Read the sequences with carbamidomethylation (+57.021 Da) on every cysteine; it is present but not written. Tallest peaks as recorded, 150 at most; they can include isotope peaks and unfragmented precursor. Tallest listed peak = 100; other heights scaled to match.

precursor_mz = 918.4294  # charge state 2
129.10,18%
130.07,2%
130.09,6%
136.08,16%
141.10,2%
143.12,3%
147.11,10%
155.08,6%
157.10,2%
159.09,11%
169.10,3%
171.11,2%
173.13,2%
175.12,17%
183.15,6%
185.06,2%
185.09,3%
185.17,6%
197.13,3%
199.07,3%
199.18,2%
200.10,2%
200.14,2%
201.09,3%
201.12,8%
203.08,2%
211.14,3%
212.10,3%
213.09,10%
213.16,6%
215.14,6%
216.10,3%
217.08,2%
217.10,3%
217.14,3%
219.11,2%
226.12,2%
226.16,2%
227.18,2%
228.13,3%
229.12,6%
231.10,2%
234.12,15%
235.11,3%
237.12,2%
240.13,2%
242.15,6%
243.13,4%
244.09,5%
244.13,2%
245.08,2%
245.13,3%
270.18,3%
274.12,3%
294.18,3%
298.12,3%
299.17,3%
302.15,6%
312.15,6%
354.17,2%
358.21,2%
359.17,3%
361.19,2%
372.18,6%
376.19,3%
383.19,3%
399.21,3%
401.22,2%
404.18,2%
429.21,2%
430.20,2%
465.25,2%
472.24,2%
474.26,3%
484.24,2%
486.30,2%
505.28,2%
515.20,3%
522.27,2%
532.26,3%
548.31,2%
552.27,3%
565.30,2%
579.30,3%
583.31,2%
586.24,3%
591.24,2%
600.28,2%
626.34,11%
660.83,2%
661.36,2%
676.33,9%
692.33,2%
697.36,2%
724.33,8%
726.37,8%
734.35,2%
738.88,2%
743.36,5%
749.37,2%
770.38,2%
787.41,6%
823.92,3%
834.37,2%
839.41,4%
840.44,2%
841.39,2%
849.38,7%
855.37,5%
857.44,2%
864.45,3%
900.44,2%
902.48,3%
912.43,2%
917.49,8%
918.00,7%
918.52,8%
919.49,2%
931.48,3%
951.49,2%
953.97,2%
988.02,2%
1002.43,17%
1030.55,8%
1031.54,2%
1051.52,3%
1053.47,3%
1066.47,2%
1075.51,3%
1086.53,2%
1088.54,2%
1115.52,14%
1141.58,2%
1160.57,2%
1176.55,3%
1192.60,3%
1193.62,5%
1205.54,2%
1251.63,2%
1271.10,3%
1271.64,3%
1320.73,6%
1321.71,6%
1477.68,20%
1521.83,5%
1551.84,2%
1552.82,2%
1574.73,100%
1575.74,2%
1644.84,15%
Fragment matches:
- 147.11: y1
- 294.18: y2
- 522.27: y4
- 579.30: y5
- 726.37: y6
- 841.39: y7
- 912.43: y8
- 1176.55: y10
- 1477.68: y13
- 1574.73: y14
- 359.17: b3
- 129.10: y1-H2O
- 130.09: y1-NH3
- 234.12: a2
- 302.15: internal PGF
- 136.08: immonium Y
- 1575.74: y14 M+1
Shortlist:
#1 NFPPGFTYADFGPMFK (0.99)
Mods: none
Mass error: +2.9 ppm
Share of listed intensity explained: 31%
Cleavages seen: 10 of 15
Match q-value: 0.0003
Protein: alpha-L-fucosidase (NEMVEDRAFT_v1g120822, A7SJT4)
Residues: 85-100
Observed mass: 1834.844 Da

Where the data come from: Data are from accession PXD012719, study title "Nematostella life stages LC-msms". The sample was taken from Nematostella vectensis. Digestion enzyme: trypsin. The data come from Q Exactive. Fragment peaks have been charge-reduced to 1+ wherever their charge could be determined.